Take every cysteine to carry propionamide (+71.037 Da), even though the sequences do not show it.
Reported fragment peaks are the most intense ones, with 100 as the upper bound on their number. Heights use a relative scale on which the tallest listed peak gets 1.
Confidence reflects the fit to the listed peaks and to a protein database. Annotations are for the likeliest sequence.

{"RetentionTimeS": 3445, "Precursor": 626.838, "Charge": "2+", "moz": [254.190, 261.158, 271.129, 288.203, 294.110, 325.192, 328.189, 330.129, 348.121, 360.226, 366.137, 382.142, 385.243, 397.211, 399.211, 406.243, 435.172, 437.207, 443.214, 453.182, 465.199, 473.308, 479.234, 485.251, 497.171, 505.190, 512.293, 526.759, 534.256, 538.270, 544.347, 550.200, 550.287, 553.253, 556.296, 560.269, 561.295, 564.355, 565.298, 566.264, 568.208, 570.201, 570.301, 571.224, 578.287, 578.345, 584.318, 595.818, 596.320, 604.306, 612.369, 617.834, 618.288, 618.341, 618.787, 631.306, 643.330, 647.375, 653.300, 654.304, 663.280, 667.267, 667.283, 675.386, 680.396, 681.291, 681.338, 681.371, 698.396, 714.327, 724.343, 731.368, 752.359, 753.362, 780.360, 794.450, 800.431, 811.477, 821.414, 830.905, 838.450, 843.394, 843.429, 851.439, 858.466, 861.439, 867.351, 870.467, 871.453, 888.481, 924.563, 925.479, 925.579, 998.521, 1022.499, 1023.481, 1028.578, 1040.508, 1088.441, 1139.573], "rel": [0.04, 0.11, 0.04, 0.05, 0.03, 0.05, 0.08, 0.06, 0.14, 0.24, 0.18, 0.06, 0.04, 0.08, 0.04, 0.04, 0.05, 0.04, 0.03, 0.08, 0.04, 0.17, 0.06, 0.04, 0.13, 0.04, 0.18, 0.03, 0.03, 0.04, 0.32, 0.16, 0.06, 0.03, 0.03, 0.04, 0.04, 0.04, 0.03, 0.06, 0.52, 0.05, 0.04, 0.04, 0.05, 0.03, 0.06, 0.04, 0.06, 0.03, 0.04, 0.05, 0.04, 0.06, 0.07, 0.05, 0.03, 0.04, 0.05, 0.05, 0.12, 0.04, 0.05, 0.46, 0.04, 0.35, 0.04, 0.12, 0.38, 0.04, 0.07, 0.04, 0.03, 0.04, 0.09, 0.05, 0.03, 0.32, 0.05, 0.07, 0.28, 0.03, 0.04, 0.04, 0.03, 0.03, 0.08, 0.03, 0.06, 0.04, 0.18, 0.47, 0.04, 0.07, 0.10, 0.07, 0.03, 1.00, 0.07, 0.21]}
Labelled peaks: 261.158 y2, 328.189 b3, 360.226 y3, 382.142 int SYM, 397.211 b4-18, 453.182 int SYMA, 465.199 int VDSY, 473.308 y4, 479.234 int YMAI, 497.171 int DSYM, 544.347 y5, 550.287 a5, 560.269 b5-18, 561.295 y10-18^2+, 570.301 y10^2+, 578.287 b5, 617.834 parent-18^2+, 675.386 y6, 780.360 b7, 821.414 y7-17, 838.450 y7, 925.479 y8, 1022.499 y9-18, 1023.481 y9-17, 1040.508 y9, 1139.573 y10
Best hit: LVDSYMAIVNK
P(correct): 0.99
Other contenders: none
Modifications: none; Formula: C56H93N13O17S; Calculated monoisotopic mass: 1251.6533 Da; Share of listed intensity explained: 45%; Backbone bonds with an ion: 9 of 10; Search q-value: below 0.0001; Precursor neutral mass: 1251.661 Da; Termini: one end was not made by the enzyme; Residues whose order the peaks leave open: N10-K11

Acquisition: Species sampled: Homo sapiens. Conditions of this sample: material: cerebral cortex; clinical group: chronic traumatic encephalopathy; extract: sarkosyl-insoluble fraction. Digested with trypsin. Acquisition instrument: timsTOF Pro.